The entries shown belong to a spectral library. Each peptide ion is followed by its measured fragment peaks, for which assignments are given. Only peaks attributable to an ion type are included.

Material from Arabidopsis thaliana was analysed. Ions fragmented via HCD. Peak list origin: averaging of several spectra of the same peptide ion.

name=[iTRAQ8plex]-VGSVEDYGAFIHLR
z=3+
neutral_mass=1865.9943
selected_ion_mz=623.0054
Mass	RA	annotation
102.055	13	E immonium
110.071	52	H immonium
136.075	100	Y immonium
175.118	31	y1
213.134	7	y3^2
223.154	11	internal IH-CO
251.150	21	internal IH
288.203	12	y2
305.208	13	intact tag
404.277	31	b1
408.234	15	y3-NH3
425.261	19	y3
461.298	18	b2
520.335	8	a3
530.319	27	b3-H2O
538.344	14	y4
548.329	27	b3
619.407	6	a4
647.399	8	b4
685.414	14	y5
813.472	24	y7
891.470	15	b6
976.541	8	y8
//
Est. probability: 99%

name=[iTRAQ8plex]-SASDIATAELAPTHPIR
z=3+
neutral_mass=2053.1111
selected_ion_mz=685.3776
Mass	RA	annotation
102.055	6	E immonium
110.071	49	H immonium
145.096	7	internal AT-CO
155.081	10	internal AT-H2O
173.092	13	internal AT
175.119	22	y1
183.149	15	internal PI-CO
201.087	9	internal AE
211.144	8	internal PI
235.118	7	internal HP
261.661	5	y4^2
318.156	8	internal PTH-H2O
336.167	7	internal PTH
368.229	19	y3-NH3
385.255	30	y3
392.241	13	b1
463.278	10	b2
522.315	10	y4
550.310	6	b3
623.362	5	y5
647.323	6	b4-H2O
665.337	100	b4
720.416	29	y6
778.422	20	b5
791.452	12	y7
849.457	12	b6
904.536	8	y8
932.495	7	b7-H2O
//
Est. probability: 99%